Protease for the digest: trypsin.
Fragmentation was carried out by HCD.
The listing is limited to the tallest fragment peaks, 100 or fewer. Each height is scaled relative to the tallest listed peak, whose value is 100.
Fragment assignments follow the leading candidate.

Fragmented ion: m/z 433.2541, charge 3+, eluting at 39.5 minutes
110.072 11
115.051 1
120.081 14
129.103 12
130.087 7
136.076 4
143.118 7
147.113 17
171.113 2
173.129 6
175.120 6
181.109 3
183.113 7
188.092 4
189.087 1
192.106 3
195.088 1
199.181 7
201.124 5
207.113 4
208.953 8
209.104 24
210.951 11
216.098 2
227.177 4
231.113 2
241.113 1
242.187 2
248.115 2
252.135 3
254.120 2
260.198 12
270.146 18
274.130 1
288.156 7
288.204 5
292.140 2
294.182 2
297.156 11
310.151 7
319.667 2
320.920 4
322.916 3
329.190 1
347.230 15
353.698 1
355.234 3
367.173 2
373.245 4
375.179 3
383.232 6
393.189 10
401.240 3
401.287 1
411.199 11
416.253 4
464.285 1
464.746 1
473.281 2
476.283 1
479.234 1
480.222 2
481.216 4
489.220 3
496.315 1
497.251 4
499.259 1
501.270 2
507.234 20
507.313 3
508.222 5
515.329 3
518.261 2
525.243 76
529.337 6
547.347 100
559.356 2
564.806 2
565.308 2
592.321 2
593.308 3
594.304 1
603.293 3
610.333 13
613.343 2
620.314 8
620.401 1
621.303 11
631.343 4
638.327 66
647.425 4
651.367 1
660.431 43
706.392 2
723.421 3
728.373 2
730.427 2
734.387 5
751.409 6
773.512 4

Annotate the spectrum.
  110.07 immonium H
  129.10 y(1)-18
  130.09 y(1)-17
  147.11 y(1)
  173.13 internal-LS-28
  181.11 a(2)
  183.11 internal-LS-18
  199.18 internal-LL-28
  201.12 internal-LS
  209.10 b(2)
  216.10 internal-TN
  227.18 internal-LL
  242.19 y(2)-18
  254.12 b(5)-18^2
  260.20 y(2)
  270.15 internal-LSS-18
  288.16 internal-LSS
  292.14 b(3)-18
  310.15 b(3)
  319.67 b(6)^2
  347.23 y(3)
  393.19 b(4)-18
  401.24 internal-LLSS
  411.20 b(4)
  416.25 y(4)-18
  497.25 a(5)
  507.23 b(5)-18
  508.22 b(5)-17
  525.24 b(5)
  529.34 y(5)-18
  547.35 y(5)
  610.33 a(6)
  620.31 b(6)-18
  621.30 b(6)-17
  638.33 b(6)
  660.43 y(6)
  723.42 a(7)
  734.39 b(7)-17
  751.41 b(7)
  773.51 y(7)

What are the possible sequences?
{"HATTNLLLSSLK": "99%"}